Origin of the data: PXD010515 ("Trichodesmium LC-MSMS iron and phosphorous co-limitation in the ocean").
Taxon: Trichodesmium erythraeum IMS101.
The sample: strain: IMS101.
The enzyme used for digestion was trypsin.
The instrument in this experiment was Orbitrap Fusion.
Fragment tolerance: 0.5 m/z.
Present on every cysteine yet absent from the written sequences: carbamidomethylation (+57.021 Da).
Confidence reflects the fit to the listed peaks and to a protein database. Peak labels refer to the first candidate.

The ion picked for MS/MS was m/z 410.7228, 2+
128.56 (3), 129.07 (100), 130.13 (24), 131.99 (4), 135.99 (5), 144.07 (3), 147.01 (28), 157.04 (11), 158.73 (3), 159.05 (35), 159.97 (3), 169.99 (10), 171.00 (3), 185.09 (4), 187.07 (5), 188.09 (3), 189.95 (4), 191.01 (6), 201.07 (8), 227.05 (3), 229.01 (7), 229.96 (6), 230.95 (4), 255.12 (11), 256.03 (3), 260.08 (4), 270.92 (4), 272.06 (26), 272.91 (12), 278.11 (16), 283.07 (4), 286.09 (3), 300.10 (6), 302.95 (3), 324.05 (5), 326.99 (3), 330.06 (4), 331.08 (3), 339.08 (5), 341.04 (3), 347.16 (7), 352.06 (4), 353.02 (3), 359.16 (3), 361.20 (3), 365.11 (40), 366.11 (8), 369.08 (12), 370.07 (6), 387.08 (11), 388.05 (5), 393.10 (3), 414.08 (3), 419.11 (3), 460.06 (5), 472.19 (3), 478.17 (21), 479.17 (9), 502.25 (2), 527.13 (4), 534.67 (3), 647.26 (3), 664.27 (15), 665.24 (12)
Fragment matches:
y1 +K: 147.01
y2 +M: 278.11
y3 +S: 365.11
y4 +L: 478.17
y5 +W: 664.27
b2 +GV: 157.04
y2-H2O: 260.08
y3-H2O: 347.16
y5-NH3: 647.26
a2: 129.07
immonium W: 159.05
y3 iso1: 366.11
Top candidate: GVWLSMK
Confidence: 98%
Mods: none
Formula: C38H61N9O9S
Matched intensity: 49%
Cleavages seen: 5 of 6
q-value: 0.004
Protein match: Short-chain dehydrogenase/reductase SDR (Tery_2914, Q110J2)
Residues: 119-125
Neutral mass: 819.431 Da
Order taken from the database: G1-V2